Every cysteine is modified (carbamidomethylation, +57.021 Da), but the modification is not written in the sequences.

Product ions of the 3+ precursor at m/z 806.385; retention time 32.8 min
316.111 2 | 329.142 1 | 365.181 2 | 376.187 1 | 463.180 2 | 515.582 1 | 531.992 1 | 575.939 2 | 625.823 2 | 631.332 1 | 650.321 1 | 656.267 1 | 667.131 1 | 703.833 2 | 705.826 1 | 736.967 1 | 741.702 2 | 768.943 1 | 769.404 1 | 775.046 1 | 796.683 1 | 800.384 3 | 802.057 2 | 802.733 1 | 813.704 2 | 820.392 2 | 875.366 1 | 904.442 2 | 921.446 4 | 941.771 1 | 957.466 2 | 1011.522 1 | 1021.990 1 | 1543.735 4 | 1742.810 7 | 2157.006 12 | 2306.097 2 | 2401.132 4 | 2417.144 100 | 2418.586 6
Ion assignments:
376.187 → b_3
650.321 → y_6
703.833 → y_13^2
800.384 → precursor-H2O^3
921.446 → y_17^2
1543.735 → y_14
1742.810 → y_16
2157.006 → y_20
2417.144 → precursor
Proposed peptides:
- IFDEAVQAHGEGRLDEAEAGFR, 90%
Molecular formula: C104H157N31O36
Calculated mass: 2416.1408 Da
Bonds covered: 7 of 21
Protein match: SAM-dependent methyltransferase (CCNA_02530, A0A0H3CA07)
Precursor neutral mass: 2416.133 Da

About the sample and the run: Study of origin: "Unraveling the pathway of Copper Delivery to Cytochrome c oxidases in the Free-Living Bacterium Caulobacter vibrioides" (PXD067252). The sample analysed here came from Caulobacter vibrioides NA1000. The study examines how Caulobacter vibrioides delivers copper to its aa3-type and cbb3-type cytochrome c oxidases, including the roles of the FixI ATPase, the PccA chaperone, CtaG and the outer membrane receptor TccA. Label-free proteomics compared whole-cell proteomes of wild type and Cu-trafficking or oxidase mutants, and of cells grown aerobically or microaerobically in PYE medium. Experimental condition: strain: NA1000; material: whole cells. Digestion protease: trypsin. Source instrument: timsTOF Pro.